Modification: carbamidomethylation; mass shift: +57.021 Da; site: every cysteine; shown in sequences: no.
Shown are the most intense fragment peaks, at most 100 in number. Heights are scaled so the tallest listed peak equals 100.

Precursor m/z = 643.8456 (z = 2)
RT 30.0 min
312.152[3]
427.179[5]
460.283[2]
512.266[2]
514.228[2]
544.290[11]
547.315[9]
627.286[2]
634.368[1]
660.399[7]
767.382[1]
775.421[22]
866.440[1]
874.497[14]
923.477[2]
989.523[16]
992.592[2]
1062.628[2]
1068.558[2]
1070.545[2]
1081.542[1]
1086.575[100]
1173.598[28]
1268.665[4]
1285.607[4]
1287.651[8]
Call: ISPDVDLSTIAR
How sure: 0.99
Also possible: none in contention
Calculated mass: 1285.6878 Da; Precursor error: -8.6 ppm; Protein: AAA+ ATPase domain-containing protein (PDIGIT_LOCUS3555, A0A9W4XG69); Position in protein: 454-465; Precursor neutral mass: 1285.677 Da; Order taken from the database: T9-R12
Ions assigned: 312.152 (PDV internal), 427.179 (PDVD internal), 460.283 (y4), 512.266 (b5), 547.315 (y5), 627.286 (b6), 660.399 (y6), 775.421 (y7), 874.497 (y8), 989.523 (y9), 1068.558 (y10-H2O), 1086.575 (y10), 1173.598 (y11)

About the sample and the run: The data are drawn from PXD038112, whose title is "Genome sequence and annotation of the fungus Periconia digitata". Source species: Periconia digitata. Sample details: strain: Y3 (CNCM I-4278); material: mycelium. For digestion, trypsin was used. MS instrument: timsTOF Pro.